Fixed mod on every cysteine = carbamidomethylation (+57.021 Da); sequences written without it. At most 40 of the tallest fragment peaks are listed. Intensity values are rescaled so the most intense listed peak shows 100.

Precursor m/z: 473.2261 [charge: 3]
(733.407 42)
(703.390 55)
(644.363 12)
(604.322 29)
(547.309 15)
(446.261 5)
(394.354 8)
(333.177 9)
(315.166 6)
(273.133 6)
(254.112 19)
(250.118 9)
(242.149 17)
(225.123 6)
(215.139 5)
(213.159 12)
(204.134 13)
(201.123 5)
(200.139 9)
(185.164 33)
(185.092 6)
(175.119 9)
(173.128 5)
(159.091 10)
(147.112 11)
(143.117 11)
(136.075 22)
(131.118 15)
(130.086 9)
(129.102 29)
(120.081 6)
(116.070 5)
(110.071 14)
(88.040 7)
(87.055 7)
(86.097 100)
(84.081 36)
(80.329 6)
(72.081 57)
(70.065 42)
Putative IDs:
* NYGPTWHCVVGK (low)
Annotation: 147.112 [y_1]; 204.134 [y_2]; 129.102 [y_1-H2O]; 130.086 [y_1-NH3]; 87.055 [a_1]; 250.118 [a_2]; 70.065 [imm(P)]; 72.081 [imm(V)]; 84.081 [imm(K-NH3)]; 110.071 [imm(H)]; 136.075 [imm(Y)]; 159.091 [imm(W)]
Probably co-isolated: VLSVTLEGK, 2+, precursor 473.28. Ions: 213.159 [b_2]; 333.177 [y_3]; 446.261 [y_4]; 547.309 [y_5]; 733.407 [y_7]

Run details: Sample organism: Schistosoma mansoni. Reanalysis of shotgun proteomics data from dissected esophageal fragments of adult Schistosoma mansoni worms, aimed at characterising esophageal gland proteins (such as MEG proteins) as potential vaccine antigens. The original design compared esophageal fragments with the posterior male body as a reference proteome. The sample: material: esophageal fragment of adult worm; time: adult, 45 days after mouse infection. Protease for the digest: trypsin. The mass spectrometer used for acquisition was Q Exactive HF.